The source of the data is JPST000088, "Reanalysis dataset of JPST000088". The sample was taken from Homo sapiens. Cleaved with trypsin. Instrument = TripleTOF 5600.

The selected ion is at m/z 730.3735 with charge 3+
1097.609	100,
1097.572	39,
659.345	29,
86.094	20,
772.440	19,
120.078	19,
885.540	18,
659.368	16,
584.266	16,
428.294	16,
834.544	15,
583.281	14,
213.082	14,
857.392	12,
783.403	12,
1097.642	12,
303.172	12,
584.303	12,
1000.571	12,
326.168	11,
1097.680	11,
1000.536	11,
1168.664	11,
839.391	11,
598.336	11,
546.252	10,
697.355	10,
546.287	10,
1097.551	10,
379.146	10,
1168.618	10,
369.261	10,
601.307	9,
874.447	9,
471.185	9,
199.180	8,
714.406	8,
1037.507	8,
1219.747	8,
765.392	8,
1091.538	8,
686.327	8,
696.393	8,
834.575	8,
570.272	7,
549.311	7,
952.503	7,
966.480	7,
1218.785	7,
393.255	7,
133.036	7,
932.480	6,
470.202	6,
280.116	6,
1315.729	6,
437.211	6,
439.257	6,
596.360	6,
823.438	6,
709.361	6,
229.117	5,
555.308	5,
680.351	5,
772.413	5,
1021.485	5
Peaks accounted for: 303.172: y2 +QR | 659.345: y5 +INE | 772.440: y6 +I | 1000.536: y8 +DL | 1097.609: y9 +P | 549.311: y9^2+ | 1168.618: y10 +A | 1021.485: b9 | 470.202: b5-H2O | 471.185: b5-NH3 | 583.281: b6-H2O | 584.266: b6-NH3 | 697.355: b7-NH3 | 857.392: b8-NH3 | 379.146: int(C(cam)FA) | 439.257: int(PDLI) | 86.094: Imm-L/I | 120.078: Imm-F
Matches:
1. QSSANLLC(cam)FAPDLIINEQR	90%
Modifications: carbamidomethylation on C8 | Calculated monoisotopic mass: 2188.0947 Da | Error: +1.8 ppm | Share of listed intensity explained: 41% | Bonds covered: 6 of 18 | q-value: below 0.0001 | Neutral mass: 2188.099 Da